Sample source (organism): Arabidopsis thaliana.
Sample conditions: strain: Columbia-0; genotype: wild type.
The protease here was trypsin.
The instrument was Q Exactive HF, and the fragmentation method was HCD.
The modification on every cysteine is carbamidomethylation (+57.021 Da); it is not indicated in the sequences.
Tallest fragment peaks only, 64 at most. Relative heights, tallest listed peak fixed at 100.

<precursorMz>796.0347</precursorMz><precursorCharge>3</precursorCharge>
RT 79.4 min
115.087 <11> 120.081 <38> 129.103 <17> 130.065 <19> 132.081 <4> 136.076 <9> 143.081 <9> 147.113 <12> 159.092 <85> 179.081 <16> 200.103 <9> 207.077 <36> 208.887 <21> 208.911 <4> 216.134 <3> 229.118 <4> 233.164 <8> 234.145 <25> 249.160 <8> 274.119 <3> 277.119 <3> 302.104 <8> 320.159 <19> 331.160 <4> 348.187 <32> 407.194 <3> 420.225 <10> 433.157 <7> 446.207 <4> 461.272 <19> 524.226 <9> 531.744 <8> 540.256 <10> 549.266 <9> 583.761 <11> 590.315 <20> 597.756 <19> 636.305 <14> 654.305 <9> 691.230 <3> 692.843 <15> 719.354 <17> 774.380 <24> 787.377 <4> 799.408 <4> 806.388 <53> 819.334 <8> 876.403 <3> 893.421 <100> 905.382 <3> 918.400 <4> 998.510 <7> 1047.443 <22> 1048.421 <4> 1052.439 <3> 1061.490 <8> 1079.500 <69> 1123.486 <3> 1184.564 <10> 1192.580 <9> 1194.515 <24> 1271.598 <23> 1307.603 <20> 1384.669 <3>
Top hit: AAGM(+15.99)DNDKVEFLWSSEEINSK (0.99)
Mods: oxidation on M4; Monoisotopic mass: 2385.0795 Da; Mass error: +1.2 ppm; Share of listed intensity explained: 70%; Bonds covered: 16 of 20; Source protein: Tyrosine--tRNA ligase 1, cytoplasmic (At2g33840, Q8S9J2); Location: 138-158; Species: Arabidopsis thaliana
Fragment annotation:
115.087 <11> [a2+] 120.081 <38> [immonium F] 129.103 <17> [y1-H2O+] 130.065 <19> [unknown] 132.081 <4> [unknown] 136.076 <9> [unknown] 143.081 <9> [b2+] 147.113 <12> [y1+] 159.092 <85> [immonium W] 179.081 <16> [unknown] 200.103 <9> [b3+] 207.077 <36> [unknown] 208.887 <21> [unknown] 208.911 <4> [unknown] 216.134 <3> [y2-H2O+] 229.118 <4> [int VE] 233.164 <8> [unknown] 234.145 <25> [y2+] 249.160 <8> [unknown] 274.119 <3> [int WS] 277.119 <3> [int EF] 302.104 <8> [unknown] 320.159 <19> [unknown] 331.160 <4> [y3-NH3+] 348.187 <32> [y3+] 407.194 <3> [unknown] 420.225 <10> [unknown] 433.157 <7> [int SSEE] 446.207 <4> [unknown] 461.272 <19> [y4+] 524.226 <9> [b10++] 531.744 <8> [y9-NH3++] 540.256 <10> [y9++] 549.266 <9> [unknown] 583.761 <11> [unknown] 590.315 <20> [y5+] 597.756 <19> [b11++] 636.305 <14> [unknown] 654.305 <9> [b12++] 691.230 <3> [b7+] 692.843 <15> [unknown] 719.354 <17> [y6+] 774.380 <24> [unknown] 787.377 <4> [unknown] 799.408 <4> [unknown] 806.388 <53> [y7+] 819.334 <8> [b8+] 876.403 <3> [y8-NH3+] 893.421 <100> [y8+] 905.382 <3> [unknown] 918.400 <4> [b9+] 998.510 <7> [unknown] 1047.443 <22> [b10+] 1048.421 <4> [unknown] 1052.439 <3> [unknown] 1061.490 <8> [y9-H2O+] 1079.500 <69> [y9+] 1123.486 <3> [unknown] 1184.564 <10> [unknown] 1192.580 <9> [y10+] 1194.515 <24> [b11+] 1271.598 <23> [unknown] 1307.603 <20> [b12+] 1384.669 <3> [unknown]